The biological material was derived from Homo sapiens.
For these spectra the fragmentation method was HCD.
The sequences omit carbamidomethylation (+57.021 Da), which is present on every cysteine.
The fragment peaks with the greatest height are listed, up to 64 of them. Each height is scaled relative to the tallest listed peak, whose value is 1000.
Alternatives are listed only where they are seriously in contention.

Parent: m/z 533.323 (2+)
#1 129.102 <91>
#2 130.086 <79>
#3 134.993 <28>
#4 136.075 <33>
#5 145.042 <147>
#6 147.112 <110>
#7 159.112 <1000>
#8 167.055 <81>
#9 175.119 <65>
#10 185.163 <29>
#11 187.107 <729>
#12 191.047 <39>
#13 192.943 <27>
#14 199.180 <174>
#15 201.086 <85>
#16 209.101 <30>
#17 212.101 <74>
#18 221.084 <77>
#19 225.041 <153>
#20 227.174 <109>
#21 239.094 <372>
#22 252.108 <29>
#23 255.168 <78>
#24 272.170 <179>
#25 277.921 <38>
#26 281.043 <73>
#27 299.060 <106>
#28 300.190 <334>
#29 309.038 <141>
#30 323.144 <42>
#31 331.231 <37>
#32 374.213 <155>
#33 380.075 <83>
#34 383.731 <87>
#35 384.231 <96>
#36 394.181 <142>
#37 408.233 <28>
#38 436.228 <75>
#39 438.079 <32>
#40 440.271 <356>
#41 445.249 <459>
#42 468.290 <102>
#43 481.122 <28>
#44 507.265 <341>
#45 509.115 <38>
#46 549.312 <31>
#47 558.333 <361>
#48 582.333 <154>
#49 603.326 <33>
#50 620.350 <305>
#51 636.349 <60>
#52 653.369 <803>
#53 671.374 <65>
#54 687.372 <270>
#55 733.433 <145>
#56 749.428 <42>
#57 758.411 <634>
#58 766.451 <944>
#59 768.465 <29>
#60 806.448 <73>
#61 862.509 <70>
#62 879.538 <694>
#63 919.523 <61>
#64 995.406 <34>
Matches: {"SVILANHAIK": "firm, 99%"}
Elemental formula: C48H84N14O13 | Protein's organism: Homo sapiens | Residues the ladder does not order: S1-V2
Marked peaks:
129.10	y(1)-H2O
130.09	y(1)-NH3
147.11	y(1)
159.11	a(2)
187.11	b(2)
199.18	IL-CO internal
209.10	HA internal
227.17	IL internal
252.11	NH internal
300.19	b(3)
323.14	ANH internal
331.23	y(3)
383.73	y(7)++
394.18	ANHA internal
436.23	LANH internal
440.27	y(8)++
468.29	y(4)
582.33	y(5)
636.35	y(6)-NH3
653.37	y(6)
749.43	y(7)-NH3
766.45	y(7)
806.45	b(8)
862.51	y(8)-NH3
879.54	y(8)
919.52	b(9)